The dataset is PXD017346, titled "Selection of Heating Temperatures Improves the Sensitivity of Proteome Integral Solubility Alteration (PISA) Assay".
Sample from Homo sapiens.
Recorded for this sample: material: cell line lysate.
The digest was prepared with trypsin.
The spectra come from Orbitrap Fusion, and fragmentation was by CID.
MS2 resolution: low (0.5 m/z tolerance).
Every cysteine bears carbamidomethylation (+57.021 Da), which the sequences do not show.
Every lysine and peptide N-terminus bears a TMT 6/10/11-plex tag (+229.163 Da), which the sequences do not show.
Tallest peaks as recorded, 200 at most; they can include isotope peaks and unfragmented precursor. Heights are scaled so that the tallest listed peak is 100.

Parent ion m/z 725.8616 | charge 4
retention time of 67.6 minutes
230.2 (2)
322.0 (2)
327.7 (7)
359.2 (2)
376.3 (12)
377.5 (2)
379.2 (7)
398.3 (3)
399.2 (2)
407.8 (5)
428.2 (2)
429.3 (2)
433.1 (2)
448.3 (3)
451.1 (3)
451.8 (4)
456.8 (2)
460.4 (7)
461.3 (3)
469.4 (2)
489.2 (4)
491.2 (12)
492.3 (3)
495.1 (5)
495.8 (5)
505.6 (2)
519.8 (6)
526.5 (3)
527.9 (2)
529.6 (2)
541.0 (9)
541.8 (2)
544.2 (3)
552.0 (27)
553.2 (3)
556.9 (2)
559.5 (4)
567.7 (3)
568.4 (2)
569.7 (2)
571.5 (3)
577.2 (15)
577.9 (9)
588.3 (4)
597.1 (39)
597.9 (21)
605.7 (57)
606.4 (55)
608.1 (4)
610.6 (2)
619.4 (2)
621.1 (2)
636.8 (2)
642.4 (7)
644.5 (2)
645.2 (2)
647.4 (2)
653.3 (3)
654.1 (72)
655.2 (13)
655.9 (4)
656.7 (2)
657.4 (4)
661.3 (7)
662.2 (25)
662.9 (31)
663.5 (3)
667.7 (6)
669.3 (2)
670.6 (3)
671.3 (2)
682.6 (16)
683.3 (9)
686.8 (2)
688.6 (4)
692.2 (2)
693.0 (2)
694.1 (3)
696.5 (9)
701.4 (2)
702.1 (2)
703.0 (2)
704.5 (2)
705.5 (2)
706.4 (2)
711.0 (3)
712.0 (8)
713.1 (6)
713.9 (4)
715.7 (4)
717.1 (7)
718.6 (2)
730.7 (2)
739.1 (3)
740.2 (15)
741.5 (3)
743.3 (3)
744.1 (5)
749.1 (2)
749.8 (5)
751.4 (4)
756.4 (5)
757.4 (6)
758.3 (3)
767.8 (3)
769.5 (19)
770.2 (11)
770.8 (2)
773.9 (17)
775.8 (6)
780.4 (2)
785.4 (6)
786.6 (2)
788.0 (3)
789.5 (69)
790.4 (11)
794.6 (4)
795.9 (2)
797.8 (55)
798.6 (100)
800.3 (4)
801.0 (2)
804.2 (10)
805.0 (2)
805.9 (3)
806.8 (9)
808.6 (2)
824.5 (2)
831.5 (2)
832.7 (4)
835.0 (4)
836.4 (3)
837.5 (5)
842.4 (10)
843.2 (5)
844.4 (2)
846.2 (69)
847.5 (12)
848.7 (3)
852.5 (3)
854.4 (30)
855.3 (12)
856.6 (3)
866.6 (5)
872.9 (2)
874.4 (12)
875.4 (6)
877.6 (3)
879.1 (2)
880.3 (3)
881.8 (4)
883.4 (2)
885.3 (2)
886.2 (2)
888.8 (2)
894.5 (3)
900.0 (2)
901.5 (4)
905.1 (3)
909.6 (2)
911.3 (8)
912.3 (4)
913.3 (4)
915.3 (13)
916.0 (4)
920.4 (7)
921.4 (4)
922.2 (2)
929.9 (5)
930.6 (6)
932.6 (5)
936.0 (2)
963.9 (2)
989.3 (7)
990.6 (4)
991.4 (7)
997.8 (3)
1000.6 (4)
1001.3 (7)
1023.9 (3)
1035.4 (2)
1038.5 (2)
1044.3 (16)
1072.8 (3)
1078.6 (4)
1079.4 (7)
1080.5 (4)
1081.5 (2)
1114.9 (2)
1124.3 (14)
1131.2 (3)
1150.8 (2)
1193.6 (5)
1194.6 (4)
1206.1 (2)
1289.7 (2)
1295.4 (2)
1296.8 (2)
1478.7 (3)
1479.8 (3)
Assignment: ETPSLYCLLGDVLGDHSCYDK [99%]
PTMs: only the fixed ones
Molecular formula: C121[13C]8H200N28[15N]2O41S2
Theoretical neutral mass: 2899.4138 Da
Bonds covered: 13 of 20
From protein: Tetratricopeptide repeat protein 27 (TTC27, Q6P3X3)
Residues: 497-517
Neutral mass: 2899.417 Da
Order taken from the database: E1-L5, C7-L8, D15-S17
Annotation:
376.3 y1
491.2 y2
492.3 y2 iso1
577.2 y7(2+)
597.1 b8(2+)
605.7 y8(2+)
654.1 y3
655.2 y3 iso1
662.2 y9(2+)
682.6 b10(2+)
740.2 b11(2+) or b5-17
757.4 b5
758.3 b5 iso1
769.5 y11(2+)
789.5 b12(2+)
797.8 y12(2+)
846.2 b13(2+)
854.4 y13(2+)
874.4 b14(2+)
920.4 b6
921.4 b6 iso1
1044.3 b17(2+)
1124.3 b18(2+)
1193.6 b8
1194.6 b8 iso1
1478.7 b11
1479.8 b11 iso1